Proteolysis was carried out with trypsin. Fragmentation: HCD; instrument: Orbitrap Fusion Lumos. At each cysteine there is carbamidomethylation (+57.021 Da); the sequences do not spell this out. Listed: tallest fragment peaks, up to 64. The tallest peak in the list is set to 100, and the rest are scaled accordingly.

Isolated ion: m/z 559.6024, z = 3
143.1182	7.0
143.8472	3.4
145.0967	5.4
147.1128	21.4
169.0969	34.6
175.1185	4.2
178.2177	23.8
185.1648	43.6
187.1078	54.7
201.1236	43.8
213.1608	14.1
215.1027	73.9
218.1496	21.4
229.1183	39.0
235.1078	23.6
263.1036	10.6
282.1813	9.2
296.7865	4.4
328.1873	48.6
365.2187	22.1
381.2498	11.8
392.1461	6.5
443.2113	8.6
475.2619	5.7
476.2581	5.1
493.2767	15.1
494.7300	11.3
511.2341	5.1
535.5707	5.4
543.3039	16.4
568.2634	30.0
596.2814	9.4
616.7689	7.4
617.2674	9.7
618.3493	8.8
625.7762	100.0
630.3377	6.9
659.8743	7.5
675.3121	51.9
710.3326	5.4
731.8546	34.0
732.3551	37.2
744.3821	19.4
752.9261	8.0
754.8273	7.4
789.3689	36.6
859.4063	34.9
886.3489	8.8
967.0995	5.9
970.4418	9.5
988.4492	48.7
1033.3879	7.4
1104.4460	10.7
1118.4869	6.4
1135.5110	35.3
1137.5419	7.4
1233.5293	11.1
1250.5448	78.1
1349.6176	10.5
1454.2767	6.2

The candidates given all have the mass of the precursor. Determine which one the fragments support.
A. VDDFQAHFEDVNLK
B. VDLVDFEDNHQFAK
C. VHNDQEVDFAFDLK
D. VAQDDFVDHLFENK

B, which is VDLVDFEDNHQFAK.

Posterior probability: 0.99
Interpreted peaks: {"y1": 147.11, "LV-CO internal": 185.16, "a2": 187.11, "y2-NH3": 201.12, "LV internal": 213.16, "b2": 215.10, "y2": 218.15, "DL internal": 229.12, "DF-CO internal": 235.11, "DF internal": 263.10, "b3": 328.19, "y3": 365.22, "DFE internal": 392.15, "DLVD internal": 443.21, "y4": 493.28, "y8++": 494.73, "y9++": 568.26, "y10-H2O++": 616.77, "y10-NH3++": 617.27, "y10++": 625.78, "y5": 630.34, "y11++": 675.31, "y12++": 731.85, "y12++ 13C": 732.36, "y6": 744.38, "y13++": 789.37, "y7": 859.41, "y8-H2O": 970.44, "y8": 988.45, "y9-NH3": 1118.49, "y9": 1135.51, "y10-NH3": 1233.53, "y10": 1250.54, "y11": 1349.62}